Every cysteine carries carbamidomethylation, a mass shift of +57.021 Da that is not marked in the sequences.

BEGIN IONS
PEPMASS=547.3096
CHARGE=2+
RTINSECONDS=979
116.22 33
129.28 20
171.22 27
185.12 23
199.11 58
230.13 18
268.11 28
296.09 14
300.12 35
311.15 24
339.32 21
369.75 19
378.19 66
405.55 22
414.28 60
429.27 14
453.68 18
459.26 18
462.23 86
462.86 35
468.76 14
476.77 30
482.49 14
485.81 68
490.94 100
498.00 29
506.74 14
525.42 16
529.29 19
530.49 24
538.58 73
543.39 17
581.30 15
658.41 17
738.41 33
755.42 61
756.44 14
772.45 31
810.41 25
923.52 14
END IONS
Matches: {"LGPAPETRPR": 0.99}
Modified residues: none
Chemical formula: C47H80N16O14
Calculated monoisotopic mass: 1092.6040 Da
Error: +0.6 ppm
Cleavages seen: 6 of 9
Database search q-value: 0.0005
Measured neutral mass: 1092.605 Da
Annotated peaks: 529.29 -> y(4); 658.41 -> y(5); 755.42 -> y(6); 378.19 -> y(6)²⁺; 923.52 -> y(8); 462.23 -> y(8)²⁺; 490.94 -> y(9)²⁺; 171.22 -> b(2); 268.11 -> b(3); 339.32 -> b(4); 311.15 -> a(4); 538.58 -> precursor-H2O²⁺; 756.44 -> y(6) iso1

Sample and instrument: Species sampled: Methylorubrum extorquens PA1. The sample: strain: PA1; material: bacterial cells; setting: in planta (Arabidopsis thaliana phyllosphere). The proteins were cleaved with trypsin. Measured on Orbitrap Fusion (HCD). Fragment masses are of low resolution, good to about 0.5 m/z.